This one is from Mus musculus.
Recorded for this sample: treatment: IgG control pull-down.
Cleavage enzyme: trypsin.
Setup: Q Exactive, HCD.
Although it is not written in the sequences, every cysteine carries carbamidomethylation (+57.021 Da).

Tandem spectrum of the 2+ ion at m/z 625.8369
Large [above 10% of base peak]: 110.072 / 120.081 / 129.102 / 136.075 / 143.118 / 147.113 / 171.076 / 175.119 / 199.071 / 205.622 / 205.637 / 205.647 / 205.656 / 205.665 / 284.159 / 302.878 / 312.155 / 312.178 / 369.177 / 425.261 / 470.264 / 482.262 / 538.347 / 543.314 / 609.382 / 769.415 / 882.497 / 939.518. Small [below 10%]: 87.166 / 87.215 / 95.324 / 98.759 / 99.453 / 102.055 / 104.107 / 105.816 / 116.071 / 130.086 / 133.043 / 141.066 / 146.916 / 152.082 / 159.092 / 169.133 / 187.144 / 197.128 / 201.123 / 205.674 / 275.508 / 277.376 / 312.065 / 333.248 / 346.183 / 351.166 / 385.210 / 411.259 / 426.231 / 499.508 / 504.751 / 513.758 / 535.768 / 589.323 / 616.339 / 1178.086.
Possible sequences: {"(+26.02)-DGLGLCALIHR": "strong"}
Modifications: an acetaldehyde adduct on the N-terminus; Mass error: -0.7 ppm; Share of listed intensity explained: 56%; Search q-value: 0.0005; Source protein: Alpha-actinin-2 (Actn2, Q9JI91); Protein positions: 182-192; Neutral mass: 1249.659 Da; Residues whose order the peaks leave open: D1-G2
Annotated peaks:
b2	199.071
y6	769.415
y8	939.518
b4	369.177
y1	175.119
b3	312.155
y5	609.382
a3	284.159
y2	312.178
y7	882.497
a2	171.076
H immonium	110.072
y3	425.261
y8²⁺	470.264
y4	538.347
b5	482.262
y6²⁺	385.210
b4-H2O	351.166
C(cam) immonium	133.043